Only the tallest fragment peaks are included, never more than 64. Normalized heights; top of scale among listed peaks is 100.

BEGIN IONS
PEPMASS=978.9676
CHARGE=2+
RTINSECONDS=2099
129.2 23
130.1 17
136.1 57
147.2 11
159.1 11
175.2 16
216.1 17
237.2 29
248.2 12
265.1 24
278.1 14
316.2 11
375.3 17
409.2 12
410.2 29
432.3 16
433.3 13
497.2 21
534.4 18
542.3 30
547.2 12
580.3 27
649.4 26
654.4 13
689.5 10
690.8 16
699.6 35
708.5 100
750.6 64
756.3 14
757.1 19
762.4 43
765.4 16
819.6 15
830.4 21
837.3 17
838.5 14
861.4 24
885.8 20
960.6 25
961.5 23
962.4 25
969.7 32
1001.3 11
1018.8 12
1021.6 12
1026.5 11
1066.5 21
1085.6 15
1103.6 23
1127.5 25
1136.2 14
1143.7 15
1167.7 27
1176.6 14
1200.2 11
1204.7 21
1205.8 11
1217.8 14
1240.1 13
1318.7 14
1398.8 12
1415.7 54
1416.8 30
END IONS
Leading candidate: YTYNPNTNQVIDTNATK
Match probability: 99%
PTMs: none | Monoisotopic mass: 1955.9225 Da | Error: -0.9 ppm | Share of listed intensity explained: 47% | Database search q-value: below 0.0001 | Measured neutral mass: 1955.921 Da | Order taken from the database: Y1-T2, N8-Q9, N14-A15
Peak assignments:
y1 147.2
y2 248.2
y4 433.3
y5 534.4
y6 649.4
y7 762.4
y8 861.4
y10 1103.6
y11 1204.7
y12 1318.7
y13 1415.7
y13(2+) 708.5
y14(2+) 765.4
b2 265.1
b4 542.3
y1-18 129.2
y10-18 1085.6
y13-18(2+) 699.6
b3-18 410.2
b7-17 837.3
a2 237.2
prec-18(2+) 969.7
y11 M+1 1205.8
y13 M+1 1416.8

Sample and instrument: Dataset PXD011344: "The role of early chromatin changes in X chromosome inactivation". The sample originates from Mus musculus. Conditions of this sample: strain: TX1072 female embryonic stem cell line or derived clone; material: embryonic stem cell nuclear extract; extract: anti-FLAG immunoprecipitation, on-bead digest. Enzyme: trypsin. Fragmentation: HCD; instrument: Orbitrap Fusion. Fragments were measured at unit resolution, so match them within 0.5 m/z.